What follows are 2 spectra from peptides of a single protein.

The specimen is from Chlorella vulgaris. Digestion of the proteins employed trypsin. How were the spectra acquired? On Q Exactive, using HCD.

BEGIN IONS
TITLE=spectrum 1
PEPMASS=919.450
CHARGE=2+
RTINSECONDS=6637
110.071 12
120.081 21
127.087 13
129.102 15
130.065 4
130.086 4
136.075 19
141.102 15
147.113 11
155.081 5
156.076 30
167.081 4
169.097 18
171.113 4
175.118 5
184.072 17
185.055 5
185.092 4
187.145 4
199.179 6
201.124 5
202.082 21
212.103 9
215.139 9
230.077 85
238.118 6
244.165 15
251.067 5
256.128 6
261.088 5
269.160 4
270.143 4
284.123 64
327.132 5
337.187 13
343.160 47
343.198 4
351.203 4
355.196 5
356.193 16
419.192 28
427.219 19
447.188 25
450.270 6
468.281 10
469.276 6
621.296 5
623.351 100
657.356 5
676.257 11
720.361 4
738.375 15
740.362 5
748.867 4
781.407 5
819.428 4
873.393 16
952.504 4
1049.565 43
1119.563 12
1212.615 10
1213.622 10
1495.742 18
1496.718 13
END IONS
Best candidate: NDIPADYPTIDPGISIH (near certain)
Ions assigned:
Imm-H: 110.071
PG-CO internal: 127.087
Imm-Y: 136.075
PA-CO internal: 141.102
PG internal: 155.081
y1: 156.076
PA internal: 169.097
GI internal: 171.113
TI-CO internal: 187.145
IS internal: 201.124
a2: 202.082
TI internal: 215.139
b2: 230.077
y2: 269.160
PAD internal: 284.123
b3: 343.160
PGIS internal: 355.196
y3: 356.193
PTID internal: 427.219
PADY internal: 447.188
PGISI internal: 468.281
y4: 469.276
y6: 623.351
y7-H2O: 720.361
y7: 738.375
y9: 952.504
y10: 1049.565
y11: 1212.615
y11 isotope: 1213.622
y14: 1495.742

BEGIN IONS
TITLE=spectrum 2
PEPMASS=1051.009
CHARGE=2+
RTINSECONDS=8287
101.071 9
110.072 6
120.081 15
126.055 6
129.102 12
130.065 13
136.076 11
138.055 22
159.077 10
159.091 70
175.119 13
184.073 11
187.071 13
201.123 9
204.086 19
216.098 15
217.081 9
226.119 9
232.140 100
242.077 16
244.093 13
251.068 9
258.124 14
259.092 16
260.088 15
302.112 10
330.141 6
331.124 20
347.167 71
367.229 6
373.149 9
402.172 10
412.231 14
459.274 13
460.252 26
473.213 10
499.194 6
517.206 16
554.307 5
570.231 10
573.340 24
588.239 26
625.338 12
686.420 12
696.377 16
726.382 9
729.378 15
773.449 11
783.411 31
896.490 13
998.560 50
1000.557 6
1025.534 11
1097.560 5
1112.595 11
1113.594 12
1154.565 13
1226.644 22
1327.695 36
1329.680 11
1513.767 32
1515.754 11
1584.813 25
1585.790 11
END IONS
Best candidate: DSGAWAWTNNPQSLLIN[+0.9840]GR (near certain)
Ions assigned:
Imm-Q: 101.071
Imm-W: 159.091
y1: 175.119
SL internal: 201.123
TN internal: 216.098
PQ internal: 226.119
y2: 232.140
b3-H2O: 242.077
AW internal: 258.124
b3: 260.088
y3-NH3: 330.141
b4: 331.124
y3: 347.167
y4: 460.252
AWTN internal: 473.213
b5-H2O: 499.194
b5: 517.206
b6-H2O: 570.231
y5: 573.340
b6: 588.239
y6: 686.420
y7: 773.449
y9: 998.560
y10: 1112.595
y10 isotope: 1113.594
y11: 1226.644
y12: 1327.695
y13: 1513.767
y14: 1584.813

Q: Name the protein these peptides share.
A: Laccase (D9Q98_003623, A0A9D4YZ51).

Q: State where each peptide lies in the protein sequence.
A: NDIPADYPTIDPGISIH (114-130), DSGAWAWTNNPQSLLINGR (239-257).

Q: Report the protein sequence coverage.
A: 5% (36 of 727 residues).